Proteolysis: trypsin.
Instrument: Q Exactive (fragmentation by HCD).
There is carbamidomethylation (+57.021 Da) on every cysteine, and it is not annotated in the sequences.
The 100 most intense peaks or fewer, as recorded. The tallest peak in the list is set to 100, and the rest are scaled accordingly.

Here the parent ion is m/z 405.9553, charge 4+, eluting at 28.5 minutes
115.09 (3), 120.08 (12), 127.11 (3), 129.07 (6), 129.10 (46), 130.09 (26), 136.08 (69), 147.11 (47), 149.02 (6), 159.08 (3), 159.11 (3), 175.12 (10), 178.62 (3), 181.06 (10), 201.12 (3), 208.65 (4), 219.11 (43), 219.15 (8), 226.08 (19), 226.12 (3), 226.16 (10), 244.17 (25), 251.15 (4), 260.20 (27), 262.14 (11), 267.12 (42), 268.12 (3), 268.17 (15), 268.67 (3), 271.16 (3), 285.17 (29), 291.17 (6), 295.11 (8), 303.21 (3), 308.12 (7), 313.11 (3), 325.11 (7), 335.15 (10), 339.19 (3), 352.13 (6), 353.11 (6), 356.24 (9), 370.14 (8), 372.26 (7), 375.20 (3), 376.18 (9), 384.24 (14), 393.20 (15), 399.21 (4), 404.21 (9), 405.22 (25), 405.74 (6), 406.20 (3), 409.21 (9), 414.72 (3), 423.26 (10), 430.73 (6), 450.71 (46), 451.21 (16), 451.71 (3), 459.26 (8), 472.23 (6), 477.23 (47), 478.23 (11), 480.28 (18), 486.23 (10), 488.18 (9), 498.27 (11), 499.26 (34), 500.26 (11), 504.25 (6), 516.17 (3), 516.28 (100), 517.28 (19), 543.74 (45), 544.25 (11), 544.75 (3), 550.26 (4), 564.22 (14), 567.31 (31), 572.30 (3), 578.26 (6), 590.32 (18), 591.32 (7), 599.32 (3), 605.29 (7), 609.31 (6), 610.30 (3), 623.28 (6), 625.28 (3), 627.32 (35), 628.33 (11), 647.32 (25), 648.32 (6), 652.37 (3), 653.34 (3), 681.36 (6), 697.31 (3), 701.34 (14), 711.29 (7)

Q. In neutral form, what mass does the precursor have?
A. 1619.792 Da, found by subtracting 1.00728 from the m/z and multiplying the difference by 4.

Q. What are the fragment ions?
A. 129.10 -> y1-H2O; 130.09 -> y1-NH3; 136.08 -> Imm-Y; 147.11 -> y1; 226.16 -> y2-H2O; 244.17 -> y2; 268.17 -> y4++; 268.67 -> y4++ 13C; 271.16 -> b4++; 372.26 -> y3; 393.20 -> b6++; 450.71 -> b7++; 451.21 -> b7++ 13C; 451.71 -> b7++ 13C2; 477.23 -> b8-H2O++; 478.23 -> internal-ADYK; 486.23 -> b8++; 504.25 -> internal-DYKP; 543.74 -> b9++; 544.25 -> b9++ 13C; 544.75 -> b9++ 13C2; 625.28 -> b10++; 653.34 -> b5-NH3

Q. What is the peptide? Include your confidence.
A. RLRDEDDADYKPK
Match probability: 99%

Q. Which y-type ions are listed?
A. y1, y2, y3 and y4.